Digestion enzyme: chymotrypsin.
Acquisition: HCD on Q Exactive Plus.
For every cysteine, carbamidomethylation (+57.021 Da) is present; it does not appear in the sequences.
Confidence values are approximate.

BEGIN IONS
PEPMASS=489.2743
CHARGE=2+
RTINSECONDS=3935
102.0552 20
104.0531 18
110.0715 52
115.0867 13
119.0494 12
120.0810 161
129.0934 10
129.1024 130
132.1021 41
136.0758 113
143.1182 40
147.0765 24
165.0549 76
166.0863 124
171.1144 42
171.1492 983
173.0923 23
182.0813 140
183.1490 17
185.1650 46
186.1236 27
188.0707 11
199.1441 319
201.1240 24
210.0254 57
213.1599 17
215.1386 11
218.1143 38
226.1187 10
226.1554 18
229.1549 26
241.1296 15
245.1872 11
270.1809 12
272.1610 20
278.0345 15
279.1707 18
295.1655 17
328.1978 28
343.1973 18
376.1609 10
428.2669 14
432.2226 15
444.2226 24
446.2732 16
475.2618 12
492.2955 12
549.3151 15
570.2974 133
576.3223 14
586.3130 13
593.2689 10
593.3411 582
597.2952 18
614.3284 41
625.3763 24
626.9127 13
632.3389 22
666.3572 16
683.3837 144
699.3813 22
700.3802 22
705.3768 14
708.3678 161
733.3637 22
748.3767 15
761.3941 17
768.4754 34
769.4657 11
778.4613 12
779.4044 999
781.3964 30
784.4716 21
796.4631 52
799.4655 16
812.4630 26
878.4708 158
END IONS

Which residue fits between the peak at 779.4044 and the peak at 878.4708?
It works out to 99.0664, which fits valine (V) (residue mass 99.0684).

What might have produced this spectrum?
1. VVADTRGLF	high, 99%

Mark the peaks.
imm(F) (120.0810); internal-VA-CO (143.1182); y1 (166.0863); internal-VA (171.1144); a2 (171.1492); b2 (199.1441); b3 (270.1809); y2 (279.1707); internal-ADTR (444.2226); y4-NH3 (475.2618); y4 (492.2955); y5 (593.3411); b7 (699.3813); y6 (708.3678); y7-H2O (761.3941); y7 (779.4044); a8 (784.4716); b8 (812.4630); y8 (878.4708)

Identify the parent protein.
Ubiquitin-like modifier-activating enzyme 1 (UBA1, P22314), residues 187 to 195.

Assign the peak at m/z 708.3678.
What appears at m/z 708.3678 is y6, namely the last 6 residues (DTRGLF), charge 1+.

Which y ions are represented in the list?
y1, y2, y4, y5, y6, y7 and y8.